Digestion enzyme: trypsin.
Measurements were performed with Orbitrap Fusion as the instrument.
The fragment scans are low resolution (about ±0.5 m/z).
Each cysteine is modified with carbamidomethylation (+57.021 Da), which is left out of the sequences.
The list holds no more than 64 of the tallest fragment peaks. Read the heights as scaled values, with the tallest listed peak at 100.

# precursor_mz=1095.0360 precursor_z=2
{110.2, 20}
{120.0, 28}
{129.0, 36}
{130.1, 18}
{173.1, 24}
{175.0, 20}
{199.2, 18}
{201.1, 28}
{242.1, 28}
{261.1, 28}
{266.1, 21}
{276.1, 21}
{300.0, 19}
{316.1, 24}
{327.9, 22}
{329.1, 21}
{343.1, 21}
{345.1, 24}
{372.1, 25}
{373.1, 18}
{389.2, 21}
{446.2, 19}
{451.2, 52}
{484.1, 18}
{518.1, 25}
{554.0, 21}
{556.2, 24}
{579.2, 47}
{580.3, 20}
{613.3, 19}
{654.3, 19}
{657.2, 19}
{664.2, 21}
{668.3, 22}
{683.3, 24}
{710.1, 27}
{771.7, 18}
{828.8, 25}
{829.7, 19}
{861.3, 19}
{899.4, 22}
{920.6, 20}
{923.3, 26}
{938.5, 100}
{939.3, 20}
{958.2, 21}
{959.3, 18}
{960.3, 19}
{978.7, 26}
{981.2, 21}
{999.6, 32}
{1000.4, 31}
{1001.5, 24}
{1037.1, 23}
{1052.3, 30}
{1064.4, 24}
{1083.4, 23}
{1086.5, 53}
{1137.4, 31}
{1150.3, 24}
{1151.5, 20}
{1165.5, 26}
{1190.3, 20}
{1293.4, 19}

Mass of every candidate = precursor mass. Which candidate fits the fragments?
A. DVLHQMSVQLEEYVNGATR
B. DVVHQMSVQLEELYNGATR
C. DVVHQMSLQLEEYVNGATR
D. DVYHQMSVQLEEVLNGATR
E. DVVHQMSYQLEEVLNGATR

B; DVVHQMSVQLEELYNGATR. Per candidate, the matched b and y ions number 6 for A, 13 for B, 9 for C, 6 for D and 9 for E.

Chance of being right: 0.99
Explained peaks: 175.0: y1; 276.1: y2; 451.2: b4; 518.1: y5; 579.2: b5; 580.3: b5 isotope; 664.2: y6-NH3; 710.1: b6; 923.3: y8; 938.5: y16++; 1052.3: y9; 1137.4: b10; 1165.5: y10; 1293.4: y11